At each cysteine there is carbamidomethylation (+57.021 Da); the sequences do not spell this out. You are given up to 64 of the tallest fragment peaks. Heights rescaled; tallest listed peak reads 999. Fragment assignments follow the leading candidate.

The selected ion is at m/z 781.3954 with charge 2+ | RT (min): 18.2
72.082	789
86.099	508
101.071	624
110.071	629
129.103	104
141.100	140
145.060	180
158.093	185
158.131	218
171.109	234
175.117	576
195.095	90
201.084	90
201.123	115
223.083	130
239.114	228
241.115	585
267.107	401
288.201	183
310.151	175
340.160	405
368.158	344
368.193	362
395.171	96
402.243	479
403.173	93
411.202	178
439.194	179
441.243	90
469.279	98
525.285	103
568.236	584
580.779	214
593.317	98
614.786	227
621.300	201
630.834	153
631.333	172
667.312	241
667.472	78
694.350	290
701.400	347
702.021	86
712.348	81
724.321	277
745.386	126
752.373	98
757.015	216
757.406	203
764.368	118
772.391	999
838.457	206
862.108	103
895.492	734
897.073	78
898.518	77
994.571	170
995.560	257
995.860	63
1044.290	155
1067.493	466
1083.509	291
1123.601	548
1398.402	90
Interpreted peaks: {"772.391": "p-H2O++", "72.082": "imm. V", "895.492": "y7", "110.071": "imm. H", "568.236": "b5", "175.117": "y1", "1123.601": "y9", "86.099": "imm. L/I", "402.243": "y3", "267.107": "int(HE)", "701.400": "y5", "368.158": "int(THE)", "694.350": "b12++", "724.321": "b7", "667.312": "b6", "239.114": "int(TH)", "580.779": "b10++", "838.457": "y6", "158.093": "y1-NH3", "288.201": "y2", "439.194": "b4", "310.151": "int(ATH)", "631.333": "y10++ isotope", "994.571": "y8", "630.834": "y10++", "201.084": "b2"}
Peptide matches:
#1 T[Formyl]ATHEVGHWLNLR | 40%
#2 [Formyl]-TATHEVGHWLNLR | 25%
#3 TAT[Formyl]HEVGHWLNLR | 20%

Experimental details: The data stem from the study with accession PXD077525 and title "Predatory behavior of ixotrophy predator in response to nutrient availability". The sample was taken from Saprospira sp. CCB-QB6. The sample: strain: CCB-QB6; material: culture supernatant (secreted proteins); medium: low-nutrient; time: 9 h. The digesting enzyme was trypsin. Fragment spectra were generated by CID and measured on 6550 iFunnel Q-TOF LC/MS.